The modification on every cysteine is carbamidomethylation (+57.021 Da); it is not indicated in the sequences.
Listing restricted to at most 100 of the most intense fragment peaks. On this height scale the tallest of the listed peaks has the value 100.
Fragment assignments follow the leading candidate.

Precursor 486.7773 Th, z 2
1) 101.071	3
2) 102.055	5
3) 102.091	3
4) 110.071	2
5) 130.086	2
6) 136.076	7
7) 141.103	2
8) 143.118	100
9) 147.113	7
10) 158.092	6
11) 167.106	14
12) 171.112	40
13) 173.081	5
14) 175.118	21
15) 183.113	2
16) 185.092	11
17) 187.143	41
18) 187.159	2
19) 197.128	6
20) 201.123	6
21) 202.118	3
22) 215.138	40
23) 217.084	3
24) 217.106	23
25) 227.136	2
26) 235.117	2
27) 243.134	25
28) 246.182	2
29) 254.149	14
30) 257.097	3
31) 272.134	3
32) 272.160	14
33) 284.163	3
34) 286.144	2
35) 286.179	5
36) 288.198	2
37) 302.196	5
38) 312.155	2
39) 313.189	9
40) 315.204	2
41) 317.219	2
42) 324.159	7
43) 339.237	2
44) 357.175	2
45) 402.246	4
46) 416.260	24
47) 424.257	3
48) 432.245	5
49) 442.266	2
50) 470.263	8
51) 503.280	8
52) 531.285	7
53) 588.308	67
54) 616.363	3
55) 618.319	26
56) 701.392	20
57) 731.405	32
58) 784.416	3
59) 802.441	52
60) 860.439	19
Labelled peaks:
| m/z | ion |
|---|---|
| 175.118 | y1+ +R |
| 416.260 | y3+ +LQ |
| 531.285 | y4+ +D |
| 588.308 | y5+ +G |
| 701.392 | y6+ +L |
| 802.441 | y7+ +T |
| 171.112 | b2+ +AV |
| 272.160 | b3+ +T |
| 442.266 | b5+ +LG |
| 158.092 | y1-NH3+ |
| 286.144 | y5-NH3++ |
| 254.149 | b3-H2O+ |
| 424.257 | b5-H2O+ |
| 143.118 | a2+ |
| 183.113 | internal-VT-H2O |
| 187.143 | internal-TL-CO |
| 197.128 | internal-TL-H2O |
| 201.123 | internal-VT |
| 215.138 | internal-TL |
| 357.175 | internal-DLQ |
| 101.071 | Imm-Q |
Suggested sequence: AVTLGDLQR
Match probability: 0.99
Molecular formula: C41H73N13O14
Calculated monoisotopic mass: 971.5400 Da
Matched intensity: 63%
Cleavages seen: 6 of 8
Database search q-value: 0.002
Neutral mass: 971.540 Da
Order not shown by the fragments: A1-V2, L7-Q8
Probable co-eluting peptide: IEISELNR (2+), giving b2+ 243.134, y3+ 402.246, y5+ 618.319, y6+ 731.405, y7+ 860.439

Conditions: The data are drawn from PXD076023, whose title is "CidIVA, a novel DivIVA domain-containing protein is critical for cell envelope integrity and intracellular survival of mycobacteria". The digesting enzyme was trypsin. Mass spectrometer: orbitrap. Fragmentation method: HCD.